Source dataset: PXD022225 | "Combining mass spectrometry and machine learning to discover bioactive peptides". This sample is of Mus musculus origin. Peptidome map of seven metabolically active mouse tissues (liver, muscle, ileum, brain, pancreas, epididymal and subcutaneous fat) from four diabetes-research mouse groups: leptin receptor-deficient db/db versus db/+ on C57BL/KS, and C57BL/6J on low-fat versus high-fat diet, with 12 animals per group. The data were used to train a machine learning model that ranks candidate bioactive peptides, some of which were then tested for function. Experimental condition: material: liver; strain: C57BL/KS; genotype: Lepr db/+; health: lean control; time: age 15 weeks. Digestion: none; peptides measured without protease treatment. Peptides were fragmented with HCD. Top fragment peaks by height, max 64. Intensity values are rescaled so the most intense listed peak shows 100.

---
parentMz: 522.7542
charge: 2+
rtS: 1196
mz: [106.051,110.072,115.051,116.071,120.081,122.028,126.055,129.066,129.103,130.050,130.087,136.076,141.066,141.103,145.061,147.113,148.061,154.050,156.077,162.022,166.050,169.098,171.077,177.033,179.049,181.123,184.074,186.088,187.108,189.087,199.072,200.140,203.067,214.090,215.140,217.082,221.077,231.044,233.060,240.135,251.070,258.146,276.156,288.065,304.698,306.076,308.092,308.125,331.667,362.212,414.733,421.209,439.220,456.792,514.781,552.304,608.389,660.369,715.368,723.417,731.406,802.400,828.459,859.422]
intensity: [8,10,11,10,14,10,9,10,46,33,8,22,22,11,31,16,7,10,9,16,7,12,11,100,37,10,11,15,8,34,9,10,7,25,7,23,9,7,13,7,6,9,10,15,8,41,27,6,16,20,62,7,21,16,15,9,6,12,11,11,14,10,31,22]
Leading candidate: GGAGSYIYEK
Estimated confidence: very strong, 99%
Precursor mass error: +1.4 ppm
Share of listed intensity explained: 20%
Cleavages seen: 8 of 9
Protein's organism: Mus musculus
Stretches of unproven order: none
Marked peaks: y1 +K (147.113), y2 +E (276.156), y3 +Y (439.220), y4 +I (552.304), y5 +Y (715.368), y6 +S (802.400), y7 +G (859.422), b2 +GG (115.051), b3 +A (186.088), y1-H2O (129.103), y1-NH3 (130.087), y2-H2O (258.146), y3-H2O (421.209), immonium Y (136.076)